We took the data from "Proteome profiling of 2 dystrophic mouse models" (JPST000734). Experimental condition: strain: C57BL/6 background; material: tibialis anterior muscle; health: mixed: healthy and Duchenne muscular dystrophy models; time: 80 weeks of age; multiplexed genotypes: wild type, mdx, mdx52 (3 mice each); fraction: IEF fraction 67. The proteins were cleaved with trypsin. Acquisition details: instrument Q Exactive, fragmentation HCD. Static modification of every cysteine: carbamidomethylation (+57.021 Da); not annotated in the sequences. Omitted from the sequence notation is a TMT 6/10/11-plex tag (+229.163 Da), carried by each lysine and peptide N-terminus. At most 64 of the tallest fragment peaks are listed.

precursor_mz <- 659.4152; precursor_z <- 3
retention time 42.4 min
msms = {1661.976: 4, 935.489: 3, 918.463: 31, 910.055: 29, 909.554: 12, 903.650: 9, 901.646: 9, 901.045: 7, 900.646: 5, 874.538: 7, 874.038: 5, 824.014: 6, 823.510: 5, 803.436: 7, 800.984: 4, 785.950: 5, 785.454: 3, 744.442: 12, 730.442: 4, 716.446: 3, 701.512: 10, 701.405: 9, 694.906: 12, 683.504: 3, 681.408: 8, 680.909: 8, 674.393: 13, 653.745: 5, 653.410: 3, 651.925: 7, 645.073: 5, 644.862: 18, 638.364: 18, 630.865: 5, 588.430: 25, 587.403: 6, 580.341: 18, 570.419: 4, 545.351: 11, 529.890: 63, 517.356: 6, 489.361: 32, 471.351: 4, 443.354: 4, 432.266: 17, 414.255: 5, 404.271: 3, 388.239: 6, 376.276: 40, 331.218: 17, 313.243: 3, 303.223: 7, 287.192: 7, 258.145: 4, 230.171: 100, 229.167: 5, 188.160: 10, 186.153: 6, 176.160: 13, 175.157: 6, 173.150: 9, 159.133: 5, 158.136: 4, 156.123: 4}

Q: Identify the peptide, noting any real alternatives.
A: TTIEEDKIVLK
Confidence in the match: confident

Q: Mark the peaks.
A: {"whole tag": 230.171, "y5++": 529.890, "y1": 376.276, "y2": 489.361, "b6": 918.463, "y3": 588.430, "b7++": 638.364, "b1": 331.218, "b2": 432.266, "b4": 674.393, "b8++": 694.906, "b9++": 744.442, "b3": 545.351, "y4": 701.512, "y7++": 651.925, "a1": 303.223, "b5": 803.436, "y6++": 587.403, "a3": 517.356, "y10++ 13C": 824.014, "b2-H2O": 414.255, "precursor-H2O+++ 13C": 653.745, "y10++": 823.510, "y2-H2O": 471.351, "y3-H2O": 570.419, "b10++": 800.984, "y8++": 716.446, "a2": 404.271, "y4-H2O": 683.504, "precursor-H2O+++": 653.410}

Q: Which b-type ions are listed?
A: b1, b2, b3, b4, b5, b6, b7, b8, b9 and b10.

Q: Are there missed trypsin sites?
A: The peptide has 1, after K7.